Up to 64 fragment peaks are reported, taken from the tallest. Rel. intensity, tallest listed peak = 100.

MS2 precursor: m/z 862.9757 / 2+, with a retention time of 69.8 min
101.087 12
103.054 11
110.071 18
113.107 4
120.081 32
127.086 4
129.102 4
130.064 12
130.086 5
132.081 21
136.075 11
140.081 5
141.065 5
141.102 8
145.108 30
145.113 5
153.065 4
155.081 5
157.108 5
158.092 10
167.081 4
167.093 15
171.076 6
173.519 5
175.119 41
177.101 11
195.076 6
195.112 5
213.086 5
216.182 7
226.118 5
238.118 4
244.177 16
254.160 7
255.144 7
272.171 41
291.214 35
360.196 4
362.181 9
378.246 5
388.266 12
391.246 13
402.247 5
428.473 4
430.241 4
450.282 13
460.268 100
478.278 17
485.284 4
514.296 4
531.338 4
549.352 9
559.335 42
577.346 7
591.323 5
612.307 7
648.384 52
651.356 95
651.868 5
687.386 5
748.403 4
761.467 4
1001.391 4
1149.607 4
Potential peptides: {"(itraq4)-VFSVAITPDHLEPR": "99%"}
Modified residues: an iTRAQ 4-plex tag on the N-terminus; Monoisotopic mass: 1723.9379 Da; Error: -0.6 ppm; Share of listed intensity explained: 66%; Bond coverage: 10 of 13; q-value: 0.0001; Organism: Homo sapiens; Measured neutral mass: 1723.937 Da
Fragment ions: 110.071 imm. H, 120.081 imm. F, 145.108 intact tag, 157.108 y1-H2O, 158.092 y1-NH3, 175.119 y1, 213.086 int(PD), 216.182 a1, 244.177 b1, 254.160 y2-H2O, 255.144 y2-NH3, 272.171 y2, 391.246 b2, 450.282 a3, 460.268 b3-H2O, 478.278 b3, 514.296 y4, 549.352 a4, 559.335 b4-H2O, 577.346 b4, 648.384 b5, 651.356 y5, 761.467 b6

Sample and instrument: The sample under study is from Homo sapiens. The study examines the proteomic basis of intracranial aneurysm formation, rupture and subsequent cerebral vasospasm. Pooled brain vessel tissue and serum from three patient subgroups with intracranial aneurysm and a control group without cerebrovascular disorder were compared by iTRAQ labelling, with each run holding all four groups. Experimental condition: material: brain vessel tissue; groups in itraq mix: control and three intracranial aneurysm subgroups (pooled). Digestion protease: trypsin. Fragmentation by HCD; spectra measured on LTQ Orbitrap.